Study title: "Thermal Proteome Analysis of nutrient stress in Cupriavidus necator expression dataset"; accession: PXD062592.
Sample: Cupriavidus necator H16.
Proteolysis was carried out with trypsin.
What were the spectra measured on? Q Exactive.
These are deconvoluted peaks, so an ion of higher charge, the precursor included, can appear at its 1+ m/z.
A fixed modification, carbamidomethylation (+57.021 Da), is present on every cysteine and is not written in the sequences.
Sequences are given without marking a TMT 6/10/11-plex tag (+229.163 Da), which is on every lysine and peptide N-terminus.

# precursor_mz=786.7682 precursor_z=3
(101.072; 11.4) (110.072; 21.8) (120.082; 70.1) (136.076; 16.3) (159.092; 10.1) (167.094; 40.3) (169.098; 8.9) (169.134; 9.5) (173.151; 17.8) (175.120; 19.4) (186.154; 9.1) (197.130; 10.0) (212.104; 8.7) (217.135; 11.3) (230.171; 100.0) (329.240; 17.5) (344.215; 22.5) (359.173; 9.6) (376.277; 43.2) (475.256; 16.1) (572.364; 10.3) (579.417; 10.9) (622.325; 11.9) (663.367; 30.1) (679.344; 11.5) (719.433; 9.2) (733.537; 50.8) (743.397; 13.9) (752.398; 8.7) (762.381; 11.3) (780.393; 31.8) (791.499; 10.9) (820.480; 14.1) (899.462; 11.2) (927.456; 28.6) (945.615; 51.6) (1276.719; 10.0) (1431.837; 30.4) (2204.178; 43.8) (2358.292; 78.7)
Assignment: NMFGTFPFNQPDKK 99%
Mods: only the fixed ones
Precursor error: +0.7 ppm
Matched intensity: 63%
Protein: Polyhydroxyalkanoate synthesis repressor PhaR (phaR, Q0KBP6)
Position in protein: 170-183
Order not fixed by the main ion series: P7-Q10, P11-D12
Fragment annotation:
(101.072; 11.4)(immonium Q) (110.072; 21.8)(unknown) (120.082; 70.1)(immonium F) (136.076; 16.3)(unknown) (159.092; 10.1)(unknown) (167.094; 40.3)(unknown) (169.098; 8.9)(unknown) (169.134; 9.5)(unknown) (173.151; 17.8)(unknown) (175.120; 19.4)(unknown) (186.154; 9.1)(unknown) (197.130; 10.0)(unknown) (212.104; 8.7)(unknown) (217.135; 11.3)(unknown) (230.171; 100.0)(intact tag) (329.240; 17.5)(unknown) (344.215; 22.5)(b1) (359.173; 9.6)(int PFN) (376.277; 43.2)(y1) (475.256; 16.1)(b2) (572.364; 10.3)(unknown) (579.417; 10.9)(unknown) (622.325; 11.9)(b3) (663.367; 30.1)(unknown) (679.344; 11.5)(b4) (719.433; 9.2)(unknown) (733.537; 50.8)(y2) (743.397; 13.9)(unknown) (752.398; 8.7)(a5) (762.381; 11.3)(b5-H2O) (780.393; 31.8)(b5) (791.499; 10.9)(unknown) (820.480; 14.1)(unknown) (899.462; 11.2)(a6) (927.456; 28.6)(b6) (945.615; 51.6)(y4) (1276.719; 10.0)(unknown) (1431.837; 30.4)(y8) (2204.178; 43.8)(unknown) (2358.292; 78.7)(p)